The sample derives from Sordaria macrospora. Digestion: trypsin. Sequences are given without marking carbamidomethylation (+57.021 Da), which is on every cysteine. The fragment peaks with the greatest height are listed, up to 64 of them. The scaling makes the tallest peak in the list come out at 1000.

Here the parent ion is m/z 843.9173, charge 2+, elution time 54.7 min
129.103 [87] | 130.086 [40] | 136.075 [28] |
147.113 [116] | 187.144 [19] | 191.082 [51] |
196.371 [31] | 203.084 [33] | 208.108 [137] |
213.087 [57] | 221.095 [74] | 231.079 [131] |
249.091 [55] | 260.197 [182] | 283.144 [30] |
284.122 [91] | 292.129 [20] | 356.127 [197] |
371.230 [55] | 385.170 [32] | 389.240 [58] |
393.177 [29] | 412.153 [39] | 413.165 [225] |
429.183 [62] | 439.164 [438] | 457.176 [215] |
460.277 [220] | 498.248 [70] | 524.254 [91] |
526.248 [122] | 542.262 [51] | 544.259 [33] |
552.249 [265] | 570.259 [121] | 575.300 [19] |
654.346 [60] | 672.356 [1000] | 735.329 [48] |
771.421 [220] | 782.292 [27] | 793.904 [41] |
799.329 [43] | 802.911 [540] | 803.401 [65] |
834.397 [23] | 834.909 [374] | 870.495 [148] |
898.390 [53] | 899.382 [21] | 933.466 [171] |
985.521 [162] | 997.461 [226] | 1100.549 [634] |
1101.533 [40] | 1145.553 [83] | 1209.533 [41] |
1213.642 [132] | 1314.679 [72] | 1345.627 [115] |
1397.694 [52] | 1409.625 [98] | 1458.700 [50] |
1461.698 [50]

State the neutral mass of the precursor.
Mass (neutral) 1685.820 Da, computed as (m/z − 1.00728) × 2.

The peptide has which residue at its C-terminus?
K = lysine.

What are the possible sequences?
QPM[Oxidation]TIDDVVPDAELK (confidence 99%)

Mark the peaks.
147.113 y1, 260.197 y2, 389.240 y3, 460.277 y4, 575.300 y5, 672.356 y6, 771.421 y7, 870.495 y8, 985.521 y9, 1100.549 y10, 1213.642 y11, 1314.679 y12, 129.103 y1-H2O, 130.086 y1-NH3, 371.230 y3-H2O, 654.346 y6-H2O, 542.262 y10-NH3++, 208.108 b2-H2O, 356.127 b3-NH3, 457.176 b4-NH3, 570.259 b5-NH3, 799.329 b7-H2O, 898.390 b8-H2O, 899.382 b8-NH3, 997.461 b9-H2O, 1409.625 b13-H2O, 834.909 precursor-H2O++, 213.087 int(PD), 221.095 int(M[Oxidation]T-CO), 231.079 int(M[Oxidation]T-H2O), 249.091 int(M[Oxidation]T), 284.122 int(PDA), 413.165 int(PDAE), 526.248 int(PDAEL)